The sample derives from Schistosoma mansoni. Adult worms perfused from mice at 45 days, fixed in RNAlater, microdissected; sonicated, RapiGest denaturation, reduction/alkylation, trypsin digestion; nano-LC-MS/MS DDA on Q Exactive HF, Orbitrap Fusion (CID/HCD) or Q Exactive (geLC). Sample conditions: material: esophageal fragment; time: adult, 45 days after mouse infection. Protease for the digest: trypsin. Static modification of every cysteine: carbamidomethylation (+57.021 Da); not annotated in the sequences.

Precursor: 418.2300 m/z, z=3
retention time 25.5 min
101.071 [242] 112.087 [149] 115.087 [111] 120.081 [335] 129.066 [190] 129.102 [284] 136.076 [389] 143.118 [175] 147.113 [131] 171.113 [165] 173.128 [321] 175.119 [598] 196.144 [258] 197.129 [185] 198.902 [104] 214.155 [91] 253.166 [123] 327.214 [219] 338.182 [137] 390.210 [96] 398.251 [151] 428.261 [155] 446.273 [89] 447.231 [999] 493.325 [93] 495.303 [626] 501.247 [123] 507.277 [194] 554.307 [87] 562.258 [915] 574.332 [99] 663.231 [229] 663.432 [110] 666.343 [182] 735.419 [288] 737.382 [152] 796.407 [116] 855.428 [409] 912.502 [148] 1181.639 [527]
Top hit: AGLRPPVDGSQR (0.99)
Elemental formula: C52H89N19O17
Theoretical neutral mass: 1251.6684 Da
Precursor mass error: -0.2 ppm
Share of listed intensity explained: 57%
Cleavages seen: 8 of 11
Residues whose order the peaks leave open: L3-R4, P6-V7, S10-Q11
What each peak is:
  175.12 y1
  390.21 y3
  447.23 y4
  562.26 y5
  855.43 y8
  1181.64 y11
  129.07 b2
  398.25 b4
  495.30 b5
  101.07 a2
  214.16 a3
  143.12 internal GL-CO
  171.11 internal GL
  197.13 internal PV
  327.21 internal GLR
  112.09 immonium R-NH3